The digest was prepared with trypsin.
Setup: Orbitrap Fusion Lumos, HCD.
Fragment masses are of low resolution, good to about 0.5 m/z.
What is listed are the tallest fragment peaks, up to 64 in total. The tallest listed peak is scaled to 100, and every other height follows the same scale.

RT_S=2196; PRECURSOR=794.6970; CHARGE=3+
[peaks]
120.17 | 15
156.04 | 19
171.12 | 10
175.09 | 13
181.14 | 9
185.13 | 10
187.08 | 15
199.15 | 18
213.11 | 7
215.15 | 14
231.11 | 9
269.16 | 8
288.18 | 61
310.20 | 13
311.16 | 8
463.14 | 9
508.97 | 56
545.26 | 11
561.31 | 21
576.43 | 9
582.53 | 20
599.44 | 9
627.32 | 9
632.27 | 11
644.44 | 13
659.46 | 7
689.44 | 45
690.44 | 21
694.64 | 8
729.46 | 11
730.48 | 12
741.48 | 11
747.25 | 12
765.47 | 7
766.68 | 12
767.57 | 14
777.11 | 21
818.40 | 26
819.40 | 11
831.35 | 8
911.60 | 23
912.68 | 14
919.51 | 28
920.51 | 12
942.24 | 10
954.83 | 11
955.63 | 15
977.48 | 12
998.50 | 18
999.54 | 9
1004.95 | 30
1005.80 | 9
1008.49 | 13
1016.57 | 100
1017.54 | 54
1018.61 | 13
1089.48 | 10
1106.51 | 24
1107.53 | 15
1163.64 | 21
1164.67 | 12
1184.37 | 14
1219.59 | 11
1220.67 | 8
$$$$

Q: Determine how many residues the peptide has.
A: The peptide has 22 residues.

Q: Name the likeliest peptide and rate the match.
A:
#1 VDSDNLCTEEIFPTEGAGTDLR (high)

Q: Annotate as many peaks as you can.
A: {"imm(F)": 120.17, "y1": 175.09, "a2": 187.08, "b2": 215.15, "y2": 288.18, "y10^2+": 508.97, "y5": 561.31, "y11^2+": 582.53, "b6-17": 627.32, "y6": 632.27, "b6": 644.44, "y7": 689.44, "y7 M+1": 690.44, "y13-18^2+": 694.64, "b7": 747.25, "y8 or y15^2+": 818.40, "b8-17": 831.35, "b17^2+": 911.60, "y9": 919.51, "y9 M+1": 920.51, "b9": 977.48, "y10-18": 998.50, "y10": 1016.57, "y10 M+1": 1017.54, "b10-17": 1089.48, "b10": 1106.51, "b10 M+1": 1107.53, "y11": 1163.64, "y11 M+1": 1164.67, "b11": 1219.59, "b11 M+1": 1220.67}

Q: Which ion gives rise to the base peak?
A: mz=1016.57; ion=y10; description=the last 10 residues (PTEGAGTDLR), charge 1+

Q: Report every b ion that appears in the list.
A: b2, b6, b7, b9, b10, b11 and b17.

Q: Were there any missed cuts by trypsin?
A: No missed cleavages.

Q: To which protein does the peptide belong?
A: NADH-ubiquinone oxidoreductase 75 kDa subunit, mitochondrial (Ndufs1, Q91VD9), residues 361 to 382.